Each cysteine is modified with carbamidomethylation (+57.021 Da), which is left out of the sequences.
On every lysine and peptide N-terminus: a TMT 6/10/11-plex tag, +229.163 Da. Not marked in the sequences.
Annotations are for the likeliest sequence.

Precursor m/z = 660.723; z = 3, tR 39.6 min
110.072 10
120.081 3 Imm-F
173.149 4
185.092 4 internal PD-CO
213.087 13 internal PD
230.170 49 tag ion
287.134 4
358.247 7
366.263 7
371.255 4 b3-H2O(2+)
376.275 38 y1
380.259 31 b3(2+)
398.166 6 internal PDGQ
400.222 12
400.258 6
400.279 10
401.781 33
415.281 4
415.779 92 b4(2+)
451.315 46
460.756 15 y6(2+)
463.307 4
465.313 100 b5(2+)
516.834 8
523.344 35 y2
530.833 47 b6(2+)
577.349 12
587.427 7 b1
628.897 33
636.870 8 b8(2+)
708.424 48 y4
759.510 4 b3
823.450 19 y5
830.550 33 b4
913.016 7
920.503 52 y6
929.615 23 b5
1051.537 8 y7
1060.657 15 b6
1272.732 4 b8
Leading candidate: KATAVMPDGQFK (prob. 99%)
Calculated mass: 1979.1483 Da
Explained intensity: 76%
Cleavages seen: 9 of 11
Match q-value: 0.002
Peptide ends: one end was not made by the enzyme
Order not fixed by the main ion series: A2-T3, G9-Q10

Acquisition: Sampled organism(s): Rattus norvegicus. Digestion: trypsin. Spectra were recorded on Q Exactive using HCD fragmentation.